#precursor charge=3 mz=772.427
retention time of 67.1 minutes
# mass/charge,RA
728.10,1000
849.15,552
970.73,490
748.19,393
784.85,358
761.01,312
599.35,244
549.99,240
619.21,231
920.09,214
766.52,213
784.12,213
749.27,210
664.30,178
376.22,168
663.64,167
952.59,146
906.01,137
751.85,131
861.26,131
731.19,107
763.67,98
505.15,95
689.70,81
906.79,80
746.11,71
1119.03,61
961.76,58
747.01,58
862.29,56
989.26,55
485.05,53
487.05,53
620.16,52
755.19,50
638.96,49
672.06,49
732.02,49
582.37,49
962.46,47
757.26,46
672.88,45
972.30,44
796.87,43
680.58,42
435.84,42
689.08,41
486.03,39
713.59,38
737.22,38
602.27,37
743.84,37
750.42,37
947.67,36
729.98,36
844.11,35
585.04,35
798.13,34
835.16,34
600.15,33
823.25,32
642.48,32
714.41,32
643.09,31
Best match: (+229.16)-IYHLNVEVEQIENEK(+229.16) (99%)
PTMs: a TMT 6/10/11-plex tag on the N-terminus and a TMT 6/10/11-plex tag on K15
Share of listed intensity explained: 63%
Bonds covered: 9 of 14
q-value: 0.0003
Taxon: Mus musculus
Assigned peaks:
376.22  y1
505.15  y2
549.99  b7²⁺
599.35  b8²⁺
619.21  y3
620.16  y3+i
643.09  b3
664.30  b9²⁺
728.10  b10²⁺
731.19  y4-NH3
732.02  y4-NH3+i
748.19  y4
749.27  y4+i
766.52  prec-H2O³⁺
784.85  b11²⁺
849.15  b12²⁺
861.26  y5
862.29  y5+i
906.01  b13²⁺
970.73  b14²⁺
989.26  y6

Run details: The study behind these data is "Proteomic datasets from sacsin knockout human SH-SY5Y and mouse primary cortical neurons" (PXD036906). The sample comes from Mus musculus. Digestion enzyme: trypsin. The fragmentation method was CID. Fragment tolerance: 0.5 m/z.